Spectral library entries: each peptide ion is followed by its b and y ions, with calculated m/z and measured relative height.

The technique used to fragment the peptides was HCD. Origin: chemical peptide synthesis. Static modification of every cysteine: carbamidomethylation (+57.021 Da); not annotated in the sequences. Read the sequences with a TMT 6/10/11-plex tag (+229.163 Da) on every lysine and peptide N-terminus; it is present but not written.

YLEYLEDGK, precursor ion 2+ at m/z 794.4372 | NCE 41
376.276 <15> (y1)
393.234 <100> (b1)
433.297 <100> (y2)
506.318 <43> (b2)
548.324 <23> (y3)
635.360 <86> (b3)
677.367 <20> (y4)
790.451 <15> (y5)
798.424 <37> (b4)
911.508 <12> (b5)
953.514 <12> (y6)
1040.550 <7> (b6)
1082.557 <6> (y7)
1155.577 <11> (b7)
1195.641 <5> (y8)

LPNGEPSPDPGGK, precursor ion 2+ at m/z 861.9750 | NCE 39
343.254 <35> (b1)
376.276 <5> (y1)
400.229 <2> (y6^2)
440.307 <1> (b2)
490.319 <4> (y3)
492.272 <1> (y8^2)
554.350 <3> (b3)
587.371 <100> (y4)
611.371 <3> (b4)
690.852 <2> (y12^2)
702.398 <1> (y5)
740.414 <11> (b5)
799.451 <8> (y6)
886.483 <2> (y7)
924.499 <1> (b7)
983.536 <9> (y8)
1136.578 <6> (b9)
1380.696 <2> (y12)

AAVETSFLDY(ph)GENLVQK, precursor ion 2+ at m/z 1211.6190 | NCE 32
301.207 <51> (b1)
372.244 <80> (b2)
376.276 <95> (y1)
471.313 <77> (b3)
504.334 <98> (y2)
600.355 <80> (b4)
603.403 <49> (y3)
701.403 <36> (b5)
716.487 <17> (y4)
788.435 <39> (b6)
830.530 <26> (y5)
935.504 <27> (b7)
959.572 <6> (y6)
1016.594 <22> (y7)
1048.588 <26> (b8)
1163.615 <100> (b9)
1259.623 <29> (y8)
1374.650 <16> (y9)
1406.644 <8> (b10)
1487.734 <12> (y10)
1592.708 <5> (b12)
1634.803 <5> (y11)
1706.751 <6> (b13)
1721.835 <6> (y12)
1819.835 <5> (b14)
1918.904 <4> (b15)
1951.925 <3> (y14)

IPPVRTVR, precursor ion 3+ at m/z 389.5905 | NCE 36
175.119 <38> (y1)
266.172 <1> (y4^2)
274.187 <4> (y2)
315.706 <1> (y5^2)
343.254 <100> (b1)
364.232 <7> (y6^2)
375.235 <14> (y3)
396.768 <6> (b5^2)
412.759 <71> (y7^2)
440.307 <5> (b2)
447.292 <4> (b6^2)
496.826 <2> (b7^2)
636.428 <3> (b4)
727.457 <4> (y6)
824.510 <7> (y7)

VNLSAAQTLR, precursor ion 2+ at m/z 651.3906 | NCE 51
175.119 <100> (y1)
288.203 <15> (y2)
329.239 <51> (b1)
389.251 <6> (y3)
443.282 <90> (b2)
556.366 <41> (b3)
588.346 <5> (y5)
643.398 <67> (b4)
659.383 <4> (y6)
714.435 <40> (b5)
746.416 <5> (y7)
785.472 <10> (b6)
859.500 <2> (y8)
913.530 <1> (b7)
973.543 <3> (y9)

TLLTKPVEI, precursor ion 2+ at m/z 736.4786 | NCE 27
261.145 <2> (y2)
331.218 <19> (b1)
444.302 <16> (b2)
457.266 <17> (y4)
508.349 <72> (b5^2)
557.386 <21> (b3)
606.410 <39> (b7^2)
658.434 <10> (b4)
670.931 <100> (b8^2)
814.524 <11> (y5)
915.571 <18> (y6)
1015.692 <11> (b5)
1028.655 <12> (y7)
1141.739 <8> (y8)

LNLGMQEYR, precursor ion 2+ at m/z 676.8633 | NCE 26
175.119 <30> (y1)
338.182 <100> (y2)
343.254 <28> (b1)
457.297 <19> (b2)
467.225 <3> (y3)
570.381 <16> (b3)
627.403 <17> (b4)
758.443 <21> (b5)
783.345 <19> (y6)
886.502 <19> (b6)
896.429 <12> (y7)
1010.472 <40> (y8)
1015.544 <98> (b7)
1178.608 <19> (b8)

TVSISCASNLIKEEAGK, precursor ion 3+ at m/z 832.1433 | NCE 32
331.218 <73> (b1)
376.276 <50> (y1)
430.286 <68> (b2)
433.297 <59> (y2)
504.334 <73> (y3)
517.318 <55> (b3)
560.342 <86> (y6^2)
616.884 <41> (y7^2)
630.402 <59> (b4)
633.377 <50> (y4)
673.426 <27> (y8^2)
717.434 <27> (b5)
730.448 <23> (y9^2)
762.419 <64> (y5)
773.964 <27> (y10^2)
809.482 <27> (y11^2)
867.005 <86> (b12^2)
877.465 <14> (b6)
889.498 <32> (y12^2)
931.526 <68> (b13^2)
933.014 <100> (y13^2)
948.502 <14> (b7)
989.556 <27> (y14^2)
996.048 <59> (b14^2)
1031.566 <23> (b15^2)
1033.072 <86> (y15^2)
1035.534 <9> (b8)
1060.077 <18> (b16^2)
1082.606 <45> (y16^2)
1119.677 <45> (y6)
1149.577 <18> (b9)
1232.761 <14> (y7)
1262.661 <14> (b10)
1375.745 <9> (b11)

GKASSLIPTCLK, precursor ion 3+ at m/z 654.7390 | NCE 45
287.192 <4> (b1)
322.728 <3> (b2^2)
325.199 <1> (y3^2)
358.247 <7> (b3^2)
376.276 <47> (y1)
401.763 <37> (b4^2)
424.249 <1> (y5^2)
445.279 <100> (b5^2)
489.360 <27> (y2)
501.821 <35> (b6^2)
558.363 <10> (b7^2)
644.450 <8> (b2)
649.390 <27> (y3)
750.438 <25> (y4)
802.519 <13> (b4)
847.491 <47> (y5)
889.551 <28> (b5)
960.575 <4> (y6)
1002.635 <13> (b6)
1115.719 <4> (b7)

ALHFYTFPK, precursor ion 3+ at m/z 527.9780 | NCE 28
237.168 <14> (y2^2)
276.179 <28> (b3^2)
310.702 <5> (y3^2)
349.713 <45> (b4^2)
376.276 <9> (y1)
414.291 <7> (b2)
431.245 <28> (b5^2)
473.328 <100> (y2)
481.768 <32> (b6^2)
551.350 <28> (b3)
555.303 <7> (b7^2)
620.397 <15> (y3)
698.419 <6> (b4)
721.445 <17> (y4)
861.482 <1> (b5)
884.508 <6> (y5)
962.530 <1> (b6)

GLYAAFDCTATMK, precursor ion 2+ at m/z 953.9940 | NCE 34
287.192 <44> (b1)
376.276 <100> (y1)
400.276 <82> (b2)
507.316 <45> (y2)
563.339 <86> (b3)
608.364 <46> (y3)
634.376 <83> (b4)
679.401 <28> (y4)
705.413 <74> (b5)
780.449 <16> (y5)
852.482 <24> (b6)
940.479 <54> (y6)
967.509 <55> (b7)
1055.506 <22> (y7)
1127.539 <6> (b8)
1202.575 <22> (y8)
1228.587 <7> (b9)
1273.612 <20> (y9)
1299.624 <7> (b10)
1344.649 <14> (y10)
1400.672 <5> (b11)
1507.712 <6> (y11)

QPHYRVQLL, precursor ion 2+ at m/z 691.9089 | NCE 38
132.102 <3> (y1)
245.186 <4> (y2)
358.229 <100> (b1)
373.245 <1> (y3)
378.206 <4> (b4^2)
455.282 <3> (b2)
456.256 <17> (b5^2)
464.772 <4> (y7^2)
505.790 <13> (b6^2)
513.298 <5> (y8^2)
569.820 <27> (b7^2)
592.340 <15> (b3)
626.362 <9> (b8^2)
628.414 <6> (y5)
755.404 <5> (b4)
791.477 <9> (y6)
911.505 <2> (b5)
928.536 <6> (y7)
1025.589 <87> (y8)
1138.632 <1> (b7)

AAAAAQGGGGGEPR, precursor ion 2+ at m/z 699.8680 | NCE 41
175.119 <25> (y1)
272.172 <100> (y2)
301.207 <30> (b1)
372.244 <35> (b2)
443.282 <35> (b3)
514.319 <26> (b4)
585.356 <25> (b5)
686.322 <13> (y8)
713.414 <17> (b6)
770.436 <4> (b7)
885.417 <16> (y10)
956.454 <14> (y11)
998.522 <3> (b11)
1027.492 <17> (y12)
1098.529 <18> (y13)
1127.564 <13> (b12)